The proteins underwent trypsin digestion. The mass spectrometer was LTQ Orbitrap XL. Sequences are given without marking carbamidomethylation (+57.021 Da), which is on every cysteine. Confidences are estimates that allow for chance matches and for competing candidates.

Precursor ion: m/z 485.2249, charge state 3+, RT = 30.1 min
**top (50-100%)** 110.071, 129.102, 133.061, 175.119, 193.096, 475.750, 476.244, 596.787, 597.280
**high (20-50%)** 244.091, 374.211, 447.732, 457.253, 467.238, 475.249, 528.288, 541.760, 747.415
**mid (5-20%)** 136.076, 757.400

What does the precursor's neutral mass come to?
1452.653 Da, found by subtracting 1.00728 from the m/z and multiplying the difference by 3.

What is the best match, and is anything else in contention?
- DQQMGHTQAGPQR - confident, 99%

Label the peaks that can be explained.
175.12 y1, 457.25 y4, 528.29 y5, 757.40 y7, 447.73 y8^2+, 476.24 y9^2+, 541.76 y10^2+, 244.09 b2, 467.24 y9-H2O^2+, 596.79 y11-H2O^2+, 597.28 y11-NH3^2+, 110.07 imm(H)